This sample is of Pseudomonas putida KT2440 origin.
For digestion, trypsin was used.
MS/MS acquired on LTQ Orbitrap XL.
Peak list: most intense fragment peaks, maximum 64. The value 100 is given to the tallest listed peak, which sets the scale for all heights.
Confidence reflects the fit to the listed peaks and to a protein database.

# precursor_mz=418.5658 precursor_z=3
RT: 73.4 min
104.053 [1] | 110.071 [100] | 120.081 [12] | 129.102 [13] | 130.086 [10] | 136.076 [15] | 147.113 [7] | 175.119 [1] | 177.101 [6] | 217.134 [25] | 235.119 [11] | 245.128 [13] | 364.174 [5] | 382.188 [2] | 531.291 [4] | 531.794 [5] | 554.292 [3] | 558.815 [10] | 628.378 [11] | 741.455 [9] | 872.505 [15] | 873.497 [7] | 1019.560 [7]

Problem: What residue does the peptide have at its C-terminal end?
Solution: It is lysine (K).

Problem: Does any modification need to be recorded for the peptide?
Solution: Modifications to report: none.

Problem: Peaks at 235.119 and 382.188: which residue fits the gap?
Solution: The separation is 147.069, consistent with phenylalanine (F) at residue mass 147.068.

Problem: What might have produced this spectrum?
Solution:
1. HPFMIERPVK (confidence 99%)

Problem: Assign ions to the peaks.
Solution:
104.053: M immonium
110.071: H immonium
120.081: F immonium
129.102: y1-H2O
130.086: y1-NH3
147.113: y1
217.134: int(PF-CO)
235.119: b2
245.128: int(PF)
364.174: b3-H2O
382.188: b3
554.292: b9(2+)
558.815: y9(2+)
628.378: y5
741.455: y6
872.505: y7